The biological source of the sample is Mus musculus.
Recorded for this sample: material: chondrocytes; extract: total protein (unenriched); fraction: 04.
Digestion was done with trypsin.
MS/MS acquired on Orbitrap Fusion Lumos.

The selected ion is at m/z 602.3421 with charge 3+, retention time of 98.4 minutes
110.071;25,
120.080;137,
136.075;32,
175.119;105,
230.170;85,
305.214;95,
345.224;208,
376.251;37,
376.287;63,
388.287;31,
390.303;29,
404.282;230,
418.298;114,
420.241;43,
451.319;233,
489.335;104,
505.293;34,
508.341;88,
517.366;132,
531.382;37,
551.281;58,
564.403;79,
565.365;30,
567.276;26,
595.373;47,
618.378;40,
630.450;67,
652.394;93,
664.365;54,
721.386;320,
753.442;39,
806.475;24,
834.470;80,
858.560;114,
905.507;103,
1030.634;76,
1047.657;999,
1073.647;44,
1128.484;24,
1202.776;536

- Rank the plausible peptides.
  (+304.21)-DMIGIAFTGSGK(+304.21) (secure, 99%)

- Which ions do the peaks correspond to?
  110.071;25 ?,
120.080;137 imm F,
136.075;32 ?,
175.119;105 ?,
230.170;85 ?,
305.214;95 tag ion,
345.224;208 ?,
376.251;37 ?,
376.287;63 ?,
388.287;31 ?,
390.303;29 ?,
404.282;230 ?,
418.298;114 ?,
420.241;43 b1+,
451.319;233 y1+,
489.335;104 ?,
505.293;34 ?,
508.341;88 y2+,
517.366;132 ?,
531.382;37 ?,
551.281;58 b2+,
564.403;79 ?,
565.365;30 ?,
567.276;26 ?,
595.373;47 y3+,
618.378;40 ?,
630.450;67 ?,
652.394;93 y4+,
664.365;54 b3+,
721.386;320 b4+,
753.442;39 y5+,
806.475;24 a5+,
834.470;80 b5+,
858.560;114 ?,
905.507;103 b6+,
1030.634;76 ?,
1047.657;999 ?,
1073.647;44 ?,
1128.484;24 ?,
1202.776;536 ?